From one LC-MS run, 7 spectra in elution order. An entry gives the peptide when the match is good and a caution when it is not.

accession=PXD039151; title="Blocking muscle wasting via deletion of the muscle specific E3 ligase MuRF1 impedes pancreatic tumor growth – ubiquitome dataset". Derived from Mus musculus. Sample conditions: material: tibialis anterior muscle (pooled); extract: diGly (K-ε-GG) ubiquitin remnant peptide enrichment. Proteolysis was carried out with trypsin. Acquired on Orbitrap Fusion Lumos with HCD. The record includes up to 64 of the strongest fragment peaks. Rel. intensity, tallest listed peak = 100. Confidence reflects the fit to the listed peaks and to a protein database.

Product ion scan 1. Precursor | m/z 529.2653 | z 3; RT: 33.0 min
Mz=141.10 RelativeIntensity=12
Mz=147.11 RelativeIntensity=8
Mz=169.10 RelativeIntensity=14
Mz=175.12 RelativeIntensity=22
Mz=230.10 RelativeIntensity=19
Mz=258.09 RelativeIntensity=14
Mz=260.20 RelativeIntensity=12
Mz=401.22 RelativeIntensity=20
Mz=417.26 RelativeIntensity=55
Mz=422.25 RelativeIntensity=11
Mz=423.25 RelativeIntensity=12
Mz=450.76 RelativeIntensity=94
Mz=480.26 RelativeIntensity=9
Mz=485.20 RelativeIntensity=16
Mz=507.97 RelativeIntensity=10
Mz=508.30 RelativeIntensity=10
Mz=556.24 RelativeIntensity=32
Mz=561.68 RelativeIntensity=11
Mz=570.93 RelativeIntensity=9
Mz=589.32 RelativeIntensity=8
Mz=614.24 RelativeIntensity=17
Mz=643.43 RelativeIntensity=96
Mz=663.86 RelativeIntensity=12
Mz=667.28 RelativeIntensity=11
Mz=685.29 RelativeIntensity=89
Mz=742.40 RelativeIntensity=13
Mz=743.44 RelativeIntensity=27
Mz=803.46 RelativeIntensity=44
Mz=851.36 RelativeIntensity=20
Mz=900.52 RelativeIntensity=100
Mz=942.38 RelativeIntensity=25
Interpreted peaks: y1 175.12, y2 417.26, y4 643.43, y5 803.46, y6 900.52, y6^2 450.76, b2 169.10, b6 556.24, b7 685.29, b9 942.38, b7-H2O 667.28, a2 141.10, internal PC(+57.02)-CO 230.10, internal PC(+57.02) 258.09, internal PSGNE 485.20, internal PSGNEE 614.24
Likeliest peptide: APSGNEEPC(+57.02)LLK(+114.04)R selected as M+1
Confidence: near certain
Chemical formula: C65H109N21O23S
Calculated monoisotopic mass: 1583.7726 Da
Cleavages seen: 7 of 12
From protein: Filamin-C (Flnc, Q8VHX6)
Measured neutral mass: 1584.774 Da (M+1 peak)
Residues whose order the peaks leave open: A1-P2, S3-E6

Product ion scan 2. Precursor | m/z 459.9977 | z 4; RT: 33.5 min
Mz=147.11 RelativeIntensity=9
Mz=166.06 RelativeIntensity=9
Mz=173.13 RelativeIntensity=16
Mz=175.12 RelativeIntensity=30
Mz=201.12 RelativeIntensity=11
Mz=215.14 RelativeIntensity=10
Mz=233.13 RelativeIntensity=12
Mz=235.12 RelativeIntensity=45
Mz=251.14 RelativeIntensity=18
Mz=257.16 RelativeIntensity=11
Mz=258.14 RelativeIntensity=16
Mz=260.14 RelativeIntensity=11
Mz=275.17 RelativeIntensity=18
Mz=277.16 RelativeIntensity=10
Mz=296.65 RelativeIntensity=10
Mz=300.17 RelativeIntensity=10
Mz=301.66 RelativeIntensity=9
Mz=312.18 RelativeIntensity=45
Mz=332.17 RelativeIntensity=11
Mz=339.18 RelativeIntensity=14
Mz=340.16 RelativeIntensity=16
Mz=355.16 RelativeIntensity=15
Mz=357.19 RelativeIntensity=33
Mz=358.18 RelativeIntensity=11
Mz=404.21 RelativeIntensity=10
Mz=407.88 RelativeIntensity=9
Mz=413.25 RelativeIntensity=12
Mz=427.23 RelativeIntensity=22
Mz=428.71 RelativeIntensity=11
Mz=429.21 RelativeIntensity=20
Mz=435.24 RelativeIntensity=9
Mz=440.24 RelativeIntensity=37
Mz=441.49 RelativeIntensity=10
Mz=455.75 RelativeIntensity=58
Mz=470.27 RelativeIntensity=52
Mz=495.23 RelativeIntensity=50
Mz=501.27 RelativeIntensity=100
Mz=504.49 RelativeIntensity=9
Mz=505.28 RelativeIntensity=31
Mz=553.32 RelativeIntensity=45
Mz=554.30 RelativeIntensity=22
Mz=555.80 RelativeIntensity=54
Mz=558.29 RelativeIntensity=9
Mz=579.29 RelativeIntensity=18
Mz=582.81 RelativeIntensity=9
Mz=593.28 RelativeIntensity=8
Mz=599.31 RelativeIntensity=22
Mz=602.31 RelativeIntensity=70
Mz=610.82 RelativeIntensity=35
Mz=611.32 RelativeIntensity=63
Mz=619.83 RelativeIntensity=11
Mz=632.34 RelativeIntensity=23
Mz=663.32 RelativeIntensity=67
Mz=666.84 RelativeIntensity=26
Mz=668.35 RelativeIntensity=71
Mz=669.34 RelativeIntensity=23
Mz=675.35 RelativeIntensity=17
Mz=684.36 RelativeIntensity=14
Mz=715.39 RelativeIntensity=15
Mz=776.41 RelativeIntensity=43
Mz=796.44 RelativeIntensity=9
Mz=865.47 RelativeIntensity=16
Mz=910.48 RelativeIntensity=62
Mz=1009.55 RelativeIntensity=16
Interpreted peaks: y1 175.12, y2 312.18, y3 440.24, y4 553.32, y4^2 277.16, y5 668.35, y6 910.48, y6^2 455.75, y7 1009.55, y7^2 505.28, y8^2 555.80, y9^2 619.83, y10^2 684.36, b2 357.19, b3 470.27, b4 599.31, b4^2 300.17, y9-H2O^2 610.82, y9-NH3^2 611.32, y10-H2O^2 675.35, b2-H2O 339.18, b2-NH3 340.16, internal TV-CO 173.13, internal TV 201.12, internal TVK(+114.04)D 558.29
Likeliest peptide: K(+114.04)NLEQTVK(+114.04)DLQHR
Confidence: very likely
Chemical formula: C76H129N27O26
Calculated monoisotopic mass: 1835.9602 Da
Cleavages seen: 11 of 12
Measured neutral mass: 1835.962 Da
Residues whose order the peaks leave open: K1-N2

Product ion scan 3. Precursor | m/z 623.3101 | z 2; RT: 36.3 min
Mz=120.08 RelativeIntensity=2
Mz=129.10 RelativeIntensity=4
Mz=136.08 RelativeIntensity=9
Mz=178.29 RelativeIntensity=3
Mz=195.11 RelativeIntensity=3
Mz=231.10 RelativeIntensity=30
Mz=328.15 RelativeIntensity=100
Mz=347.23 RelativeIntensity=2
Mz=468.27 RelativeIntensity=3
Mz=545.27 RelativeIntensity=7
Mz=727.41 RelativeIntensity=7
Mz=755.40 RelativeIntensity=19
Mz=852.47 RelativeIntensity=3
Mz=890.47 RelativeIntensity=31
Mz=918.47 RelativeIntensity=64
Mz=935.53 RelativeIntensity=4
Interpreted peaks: y2 231.10, y3 328.15, b5 545.27, b7 755.40, b8 918.47, a7 727.41, a8 890.47, internal PP 195.11, imm. Y 136.08
Likeliest peptide: TTARDPIYPPD
Confidence: very likely
Chemical formula: C55H84N14O19
Calculated monoisotopic mass: 1244.6037 Da
Cleavages seen: 4 of 10
From protein: Titin (Ttn, A2ASS6)
Measured neutral mass: 1244.606 Da
Residues whose order the peaks leave open: T1-D5, P6-I7, P10-D11

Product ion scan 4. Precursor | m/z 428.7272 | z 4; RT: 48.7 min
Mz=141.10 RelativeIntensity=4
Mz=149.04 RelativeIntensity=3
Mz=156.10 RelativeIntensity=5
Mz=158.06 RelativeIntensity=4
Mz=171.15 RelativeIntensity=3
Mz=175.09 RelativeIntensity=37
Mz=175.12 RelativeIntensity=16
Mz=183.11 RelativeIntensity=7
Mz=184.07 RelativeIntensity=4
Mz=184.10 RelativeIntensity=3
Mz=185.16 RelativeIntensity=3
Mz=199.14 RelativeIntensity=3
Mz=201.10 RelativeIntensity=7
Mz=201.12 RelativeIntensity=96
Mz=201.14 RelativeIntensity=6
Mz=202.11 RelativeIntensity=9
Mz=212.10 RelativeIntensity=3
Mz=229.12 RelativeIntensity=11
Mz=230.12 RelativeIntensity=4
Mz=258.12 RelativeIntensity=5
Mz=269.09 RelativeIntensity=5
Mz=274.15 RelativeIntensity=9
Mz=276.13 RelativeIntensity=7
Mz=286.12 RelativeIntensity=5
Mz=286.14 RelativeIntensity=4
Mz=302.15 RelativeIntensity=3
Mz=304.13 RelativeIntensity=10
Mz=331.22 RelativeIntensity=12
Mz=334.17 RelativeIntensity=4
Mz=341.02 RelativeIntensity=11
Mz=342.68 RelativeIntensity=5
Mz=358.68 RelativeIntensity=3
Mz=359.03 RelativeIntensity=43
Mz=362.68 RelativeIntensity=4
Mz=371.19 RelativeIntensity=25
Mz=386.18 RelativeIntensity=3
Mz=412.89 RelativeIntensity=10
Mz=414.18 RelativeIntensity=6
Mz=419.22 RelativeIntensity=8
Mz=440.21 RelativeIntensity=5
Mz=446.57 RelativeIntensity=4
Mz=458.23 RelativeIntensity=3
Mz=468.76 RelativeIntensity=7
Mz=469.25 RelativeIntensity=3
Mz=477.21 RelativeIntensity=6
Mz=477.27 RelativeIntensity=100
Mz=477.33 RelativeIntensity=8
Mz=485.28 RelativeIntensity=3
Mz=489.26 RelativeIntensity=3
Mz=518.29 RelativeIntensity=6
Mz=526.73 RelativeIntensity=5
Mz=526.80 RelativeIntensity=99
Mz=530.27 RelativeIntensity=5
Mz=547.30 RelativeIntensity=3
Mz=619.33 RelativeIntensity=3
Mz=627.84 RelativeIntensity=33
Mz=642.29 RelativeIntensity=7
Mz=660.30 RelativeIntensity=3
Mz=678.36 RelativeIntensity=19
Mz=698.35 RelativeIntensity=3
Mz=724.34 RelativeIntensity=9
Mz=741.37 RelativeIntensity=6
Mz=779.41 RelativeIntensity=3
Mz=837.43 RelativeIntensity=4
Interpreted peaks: y1 175.12, y2 331.22, y4 547.30, y4^2 274.15, y5^2 342.68, y6 741.37, y6^2 371.19, y8^2 477.27, y9^2 526.80, y10^2 627.84, y11^2 678.36, b2 229.12, b3 286.14, b5 458.23, b6 660.30, y4-NH3 530.27, y5-NH3^2 334.17, y6-NH3 724.34, y6-NH3^2 362.68, y7-NH3 837.43, y7-NH3^2 419.22, y8-NH3^2 468.76, y9-NH3^2 518.29, y10-NH3^2 619.33, b5-H2O 440.21, b6-H2O 642.29, a2 201.12, internal VV-CO 171.15, internal VV 199.14, internal GAT-H2O 212.10, internal GAT 230.12, internal TW(+15.99)-CO 276.13, internal TW(+15.99)-H2O 286.12, internal W(+15.99)V 302.15, internal TW(+15.99) 304.13
Likeliest peptide: DLGATW(+15.99)VVLGHSERR
Confidence: very likely
Chemical formula: C74H118N24O23
Calculated monoisotopic mass: 1710.8802 Da
Cleavages seen: 11 of 14
From protein: Triosephosphate isomerase (Tpi1, P17751)
Measured neutral mass: 1710.880 Da
Residues whose order the peaks leave open: D1-L2, V8-L9, S12-E13

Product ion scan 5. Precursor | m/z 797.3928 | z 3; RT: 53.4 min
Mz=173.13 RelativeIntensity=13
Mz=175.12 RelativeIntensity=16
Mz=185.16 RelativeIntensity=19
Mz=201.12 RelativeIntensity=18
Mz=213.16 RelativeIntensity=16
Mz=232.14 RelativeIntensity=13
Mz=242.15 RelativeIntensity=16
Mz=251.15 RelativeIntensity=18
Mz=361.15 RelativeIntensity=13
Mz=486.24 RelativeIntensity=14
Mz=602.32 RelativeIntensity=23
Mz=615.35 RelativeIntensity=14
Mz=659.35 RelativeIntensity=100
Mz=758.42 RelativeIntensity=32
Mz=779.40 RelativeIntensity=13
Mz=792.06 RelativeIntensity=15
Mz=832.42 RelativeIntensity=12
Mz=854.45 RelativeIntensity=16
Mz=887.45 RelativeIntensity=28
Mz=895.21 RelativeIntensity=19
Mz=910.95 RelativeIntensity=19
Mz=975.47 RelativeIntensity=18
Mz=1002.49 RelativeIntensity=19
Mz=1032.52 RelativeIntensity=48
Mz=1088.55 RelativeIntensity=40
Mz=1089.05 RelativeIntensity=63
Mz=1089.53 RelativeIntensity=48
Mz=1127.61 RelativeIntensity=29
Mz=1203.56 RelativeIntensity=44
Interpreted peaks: y1 175.12, y2 232.14, y6 602.32, y7 659.35, y8 758.42, y9 887.45, y10 1002.49, y11 1089.53, y12 1203.56, b3 242.15, internal SC(+57.02)L 361.15
Likeliest peptide: AAVSC(+57.02)LWGK(+114.04)VNSDEVGGEALGR selected as M+1
Confidence: very likely
Chemical formula: C100H161N31O35S
Calculated monoisotopic mass: 2388.1492 Da
Cleavages seen: 10 of 21
Measured neutral mass: 2389.157 Da (M+1 peak)
Residues whose order the peaks leave open: A1-V3, S4-V10, G17-L20

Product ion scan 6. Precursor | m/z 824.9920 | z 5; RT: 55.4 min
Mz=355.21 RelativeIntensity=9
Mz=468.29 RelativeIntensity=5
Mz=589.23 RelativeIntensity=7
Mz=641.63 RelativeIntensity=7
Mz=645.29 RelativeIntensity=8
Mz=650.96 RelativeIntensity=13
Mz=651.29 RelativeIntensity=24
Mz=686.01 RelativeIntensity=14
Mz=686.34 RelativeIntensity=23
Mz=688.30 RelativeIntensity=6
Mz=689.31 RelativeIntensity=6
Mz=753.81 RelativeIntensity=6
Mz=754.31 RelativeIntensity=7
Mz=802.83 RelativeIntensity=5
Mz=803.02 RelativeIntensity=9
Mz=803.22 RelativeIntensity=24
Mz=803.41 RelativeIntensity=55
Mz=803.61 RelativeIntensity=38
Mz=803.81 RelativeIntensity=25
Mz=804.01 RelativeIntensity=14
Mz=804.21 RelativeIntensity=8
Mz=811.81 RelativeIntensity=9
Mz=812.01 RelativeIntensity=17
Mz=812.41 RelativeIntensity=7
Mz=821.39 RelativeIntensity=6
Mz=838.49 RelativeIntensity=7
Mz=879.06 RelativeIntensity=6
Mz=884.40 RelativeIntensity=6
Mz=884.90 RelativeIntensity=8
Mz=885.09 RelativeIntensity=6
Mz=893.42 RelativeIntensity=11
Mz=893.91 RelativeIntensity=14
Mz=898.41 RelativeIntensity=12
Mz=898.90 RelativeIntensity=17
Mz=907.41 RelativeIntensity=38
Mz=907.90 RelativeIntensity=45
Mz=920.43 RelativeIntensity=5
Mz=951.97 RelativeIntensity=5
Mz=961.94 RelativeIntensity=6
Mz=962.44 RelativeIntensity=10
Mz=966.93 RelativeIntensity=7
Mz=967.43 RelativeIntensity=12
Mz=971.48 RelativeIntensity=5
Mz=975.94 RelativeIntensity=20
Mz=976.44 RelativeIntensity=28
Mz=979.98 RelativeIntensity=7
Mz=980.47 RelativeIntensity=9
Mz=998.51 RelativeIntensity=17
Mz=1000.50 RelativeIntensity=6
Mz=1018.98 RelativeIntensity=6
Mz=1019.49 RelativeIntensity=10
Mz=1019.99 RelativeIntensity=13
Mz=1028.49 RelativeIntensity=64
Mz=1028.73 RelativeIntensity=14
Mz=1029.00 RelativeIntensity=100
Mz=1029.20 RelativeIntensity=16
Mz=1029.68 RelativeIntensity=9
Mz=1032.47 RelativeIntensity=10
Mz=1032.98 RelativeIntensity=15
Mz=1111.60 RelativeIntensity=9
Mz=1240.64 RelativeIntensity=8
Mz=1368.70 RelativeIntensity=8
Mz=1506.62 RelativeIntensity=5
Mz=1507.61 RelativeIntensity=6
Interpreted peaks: y3 355.21, y4 468.29, y6 838.49, y7 998.51, y8 1111.60, y9 1240.64, y10 1368.70, y16^2 979.98, y17^2 1028.49, y17^3 686.01, b12 1506.62, b12^2 753.81, b15^2 907.41, b16^2 975.94, b16^3 650.96, b17^2 1032.47, y16-NH3^2 971.48, y17-H2O^2 1019.49, y17-NH3^2 1019.99, b8-NH3 976.44, b15-H2O^2 898.41, b15-NH3^2 898.90, b16-H2O^2 966.93, b16-NH3^2 967.43, internal PGSMSE 589.23, b16^3 13C 651.29, y17^3 13C 686.34, b12^2 13C 754.31, y16^2 13C 980.47, y17^2 13C 1029.00, b17^2 13C 1032.98
Likeliest peptide: ESEKENYLSEHC(+57.02)PPLHIPGSMSEVQELC(+57.02)K(+114.04)QLHAK selected as M+2
Confidence: toss-up
Not ruled out: ESEKEN(+0.98)YLSEHC(+57.02)PPLHIPGSMSEVQELC(+57.02)K(+114.04)QLHAK selected as M+1 - long shot
A deamidated peptide is hard to tell from a heavier isotope of the unmodified one.
From protein: Troponin I, fast skeletal muscle (Tnni2, P13412)
Measured neutral mass: 4119.924 Da (M+2 peak)

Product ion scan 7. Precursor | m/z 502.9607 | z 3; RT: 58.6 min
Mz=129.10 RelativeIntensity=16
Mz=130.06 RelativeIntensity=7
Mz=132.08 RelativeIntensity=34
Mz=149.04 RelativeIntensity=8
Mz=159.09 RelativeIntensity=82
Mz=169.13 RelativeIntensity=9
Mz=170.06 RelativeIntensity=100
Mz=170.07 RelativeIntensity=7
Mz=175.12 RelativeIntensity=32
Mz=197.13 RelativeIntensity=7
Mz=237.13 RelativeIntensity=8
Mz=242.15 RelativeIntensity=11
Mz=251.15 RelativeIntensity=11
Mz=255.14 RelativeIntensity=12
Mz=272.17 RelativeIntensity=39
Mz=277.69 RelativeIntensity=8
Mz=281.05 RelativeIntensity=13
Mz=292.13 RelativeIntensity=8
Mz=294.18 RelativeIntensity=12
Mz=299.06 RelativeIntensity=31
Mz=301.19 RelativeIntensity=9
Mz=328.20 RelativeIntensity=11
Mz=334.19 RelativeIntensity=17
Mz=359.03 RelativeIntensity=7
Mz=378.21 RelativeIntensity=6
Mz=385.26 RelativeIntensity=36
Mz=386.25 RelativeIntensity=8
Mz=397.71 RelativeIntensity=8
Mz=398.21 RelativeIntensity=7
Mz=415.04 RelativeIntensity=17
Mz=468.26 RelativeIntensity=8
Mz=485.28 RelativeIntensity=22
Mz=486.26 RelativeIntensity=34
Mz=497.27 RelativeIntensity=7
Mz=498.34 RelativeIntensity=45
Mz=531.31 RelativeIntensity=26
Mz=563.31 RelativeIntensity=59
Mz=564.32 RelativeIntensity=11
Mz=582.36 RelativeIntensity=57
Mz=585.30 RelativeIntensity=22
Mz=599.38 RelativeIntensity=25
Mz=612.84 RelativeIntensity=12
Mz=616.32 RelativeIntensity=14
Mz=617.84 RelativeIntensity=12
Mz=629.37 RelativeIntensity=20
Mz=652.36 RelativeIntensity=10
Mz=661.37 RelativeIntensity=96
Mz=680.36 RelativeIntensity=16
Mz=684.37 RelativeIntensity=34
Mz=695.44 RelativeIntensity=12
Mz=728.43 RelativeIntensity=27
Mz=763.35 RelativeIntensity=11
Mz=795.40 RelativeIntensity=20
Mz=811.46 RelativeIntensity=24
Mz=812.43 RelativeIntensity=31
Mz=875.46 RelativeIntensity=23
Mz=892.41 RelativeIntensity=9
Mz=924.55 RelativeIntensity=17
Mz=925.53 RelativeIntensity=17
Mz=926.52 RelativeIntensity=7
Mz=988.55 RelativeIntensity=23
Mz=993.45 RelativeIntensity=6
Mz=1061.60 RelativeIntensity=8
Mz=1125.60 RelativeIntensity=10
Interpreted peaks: y2 294.18, y4 585.30, y5 684.37, y6 812.43, y7 925.53, b5^2 242.15, b6 582.36, b7 695.44, y1-H2O 129.10, y6-NH3 795.40, y6-H2O^2 397.71, y6-NH3^2 398.21, imm. W 159.09
Likeliest peptide: LKGSPVIQVTW(+3.99)FK
Confidence: very likely
Chemical formula: C72H115N17O18
Calculated monoisotopic mass: 1505.8606 Da
Cleavages seen: 6 of 12
From protein: Titin (Ttn, A2ASS6)
Measured neutral mass: 1505.860 Da
Residues whose order the peaks leave open: L1-P5, T10-W11, F12-K13